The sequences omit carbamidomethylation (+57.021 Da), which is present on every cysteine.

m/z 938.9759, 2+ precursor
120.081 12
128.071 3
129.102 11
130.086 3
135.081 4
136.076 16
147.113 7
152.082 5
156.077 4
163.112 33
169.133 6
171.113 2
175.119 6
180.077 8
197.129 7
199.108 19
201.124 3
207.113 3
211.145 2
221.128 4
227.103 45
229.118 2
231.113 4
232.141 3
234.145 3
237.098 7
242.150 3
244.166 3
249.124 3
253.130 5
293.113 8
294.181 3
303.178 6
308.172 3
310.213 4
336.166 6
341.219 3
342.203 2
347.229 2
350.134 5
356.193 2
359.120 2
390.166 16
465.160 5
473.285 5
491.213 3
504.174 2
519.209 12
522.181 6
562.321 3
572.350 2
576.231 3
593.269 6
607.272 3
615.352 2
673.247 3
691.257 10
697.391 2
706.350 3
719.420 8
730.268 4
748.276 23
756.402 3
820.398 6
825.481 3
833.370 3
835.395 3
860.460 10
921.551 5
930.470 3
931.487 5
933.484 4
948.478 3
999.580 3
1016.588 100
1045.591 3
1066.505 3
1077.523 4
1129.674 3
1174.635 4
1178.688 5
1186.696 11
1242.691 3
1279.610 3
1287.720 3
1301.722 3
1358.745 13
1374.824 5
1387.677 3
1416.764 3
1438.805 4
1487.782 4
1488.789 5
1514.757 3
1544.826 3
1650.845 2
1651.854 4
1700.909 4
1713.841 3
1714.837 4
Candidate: (+26)-AEYEGDGIPTVFVAVAGR
Assignment confidence: 90%
Mods: an acetaldehyde adduct on the N-terminus
Precursor error: +0.3 ppm
Share of listed intensity explained: 58%
Backbone bonds with an ion: 13 of 17
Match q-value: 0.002
Protein: Bifunctional phosphoribosylaminoimidazole carboxylase/phosphoribosylaminoimidazole succinocarboxamide synthetase (PAICS, P22234)
Protein's organism: Homo sapiens
Neutral mass: 1875.937 Da
Residues whose order the peaks leave open: A1-E2, P9-V11, A14-V15
What each peak is:
  1016.588 y10
  227.103 b2
  748.276 b7
  199.108 a2
  136.076 immonium Y
  390.166 b3
  1358.745 y14
  519.209 b4
  120.081 immonium F
  1186.696 y12
  691.257 b6
  293.113 internal EY
  719.420 y7
  175.119 y1
  303.178 y3
  350.134 internal YEG
  473.285 y5
  465.160 internal YEGD
  1488.789 y15 13C
  1651.854 y16 13C
  1487.782 y15
  730.268 b7-18
  930.470 p-17^2
  1301.722 y13
  201.124 internal TV
  673.247 b6-18
  576.231 b5
  242.150 internal AVA
  491.213 a4
  341.219 internal VAVA
  232.141 y2
  1129.674 y11
  1650.845 y16
  211.145 internal IP
  615.352 internal PTVFVA
  572.350 y6
  171.113 internal GI
  359.120 internal EGDG

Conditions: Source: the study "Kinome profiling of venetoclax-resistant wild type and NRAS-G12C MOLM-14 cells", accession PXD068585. Origin (species): Homo sapiens. Conditions of this sample: strain: MOLM-14; material: cells; genotype: NRAS G12C; extract: multiplexed kinase inhibitor bead enrichment. Protease used: trypsin. The mass spectrometer used was Q Exactive HF, with HCD as the fragmentation method.